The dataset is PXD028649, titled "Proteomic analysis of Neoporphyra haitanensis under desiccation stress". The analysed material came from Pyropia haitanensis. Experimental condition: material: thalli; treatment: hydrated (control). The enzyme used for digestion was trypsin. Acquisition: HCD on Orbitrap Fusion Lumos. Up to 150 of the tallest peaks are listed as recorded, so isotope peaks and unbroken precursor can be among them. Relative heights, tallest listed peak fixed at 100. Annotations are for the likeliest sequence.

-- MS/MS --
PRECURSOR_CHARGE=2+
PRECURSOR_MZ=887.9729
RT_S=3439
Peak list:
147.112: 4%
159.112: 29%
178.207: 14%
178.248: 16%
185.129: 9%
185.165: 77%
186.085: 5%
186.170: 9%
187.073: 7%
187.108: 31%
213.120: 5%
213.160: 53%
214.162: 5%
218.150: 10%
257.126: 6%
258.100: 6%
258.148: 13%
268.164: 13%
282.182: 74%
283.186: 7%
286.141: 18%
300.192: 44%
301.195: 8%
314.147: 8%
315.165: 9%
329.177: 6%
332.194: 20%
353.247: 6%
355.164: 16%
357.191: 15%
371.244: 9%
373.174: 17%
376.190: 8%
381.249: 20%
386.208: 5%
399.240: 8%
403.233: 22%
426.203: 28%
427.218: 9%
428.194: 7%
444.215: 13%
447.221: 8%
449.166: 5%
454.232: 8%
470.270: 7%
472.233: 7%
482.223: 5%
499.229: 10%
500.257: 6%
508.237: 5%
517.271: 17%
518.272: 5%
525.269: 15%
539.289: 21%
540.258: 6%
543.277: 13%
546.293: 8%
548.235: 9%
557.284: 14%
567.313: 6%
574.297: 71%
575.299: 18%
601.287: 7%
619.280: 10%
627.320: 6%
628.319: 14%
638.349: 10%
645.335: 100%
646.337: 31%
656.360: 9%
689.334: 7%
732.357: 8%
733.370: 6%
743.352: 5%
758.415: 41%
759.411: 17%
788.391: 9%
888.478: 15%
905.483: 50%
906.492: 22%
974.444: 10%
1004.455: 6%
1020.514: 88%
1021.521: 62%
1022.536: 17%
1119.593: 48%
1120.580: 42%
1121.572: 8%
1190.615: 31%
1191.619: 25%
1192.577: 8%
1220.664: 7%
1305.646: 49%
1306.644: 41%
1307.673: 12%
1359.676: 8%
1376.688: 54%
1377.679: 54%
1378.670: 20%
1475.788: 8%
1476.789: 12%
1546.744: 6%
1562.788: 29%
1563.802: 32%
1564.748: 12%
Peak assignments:
* 147.112 = y1
* 218.150 = y2
* 332.194 = y3
* 403.233 = y4
* 517.271 = y5
* 574.297 = y6
* 645.335 = y7
* 758.415 = y8
* 905.483 = y9
* 1020.514 = y10
* 1119.593 = y11
* 1190.615 = y12
* 1305.646 = y13
* 1376.688 = y14
* 1562.788 = y16
* 213.160 = b2
* 300.192 = b3
* 656.360 = b7
* 315.165 = y3-NH3
* 386.208 = y4-NH3
* 500.257 = y5-NH3
* 1359.676 = y14-NH3
* 282.182 = b3-H2O
* 381.249 = b4-H2O
* 567.313 = b6-H2O
* 638.349 = b7-H2O
* 185.165 = a2
* 159.112 = internal-VS-CO
* 185.129 = internal-IA
* 187.073 = internal-AD
* 187.108 = internal-VS
* 257.126 = internal-ANA
* 286.141 = internal-VAD
* 314.147 = internal-AGNA
* 373.174 = internal-SVAD
* 376.190 = internal-DFI
* 186.170 = a2 isotope
* 214.162 = b2 isotope
* 283.186 = b3-H2O isotope
* 301.195 = b3 isotope
* 518.272 = y5 isotope
* 575.299 = y6 isotope
* 646.337 = y7 isotope
* 906.492 = y9 isotope
* 1021.521 = y10 isotope
* 1191.619 = y12 isotope
* 1306.644 = y13 isotope
* 1563.802 = y16 isotope
First choice: IVSVADAVDFIAGNANAK, probability 99%
PTMs: none
Explained intensity: 67%
Backbone bonds with an ion: 16 of 17
Protein match: Uncharacterized protein (I4F81_008804, A0ACC3C8I0)
Location: 163-180
Precursor neutral mass: 1773.931 Da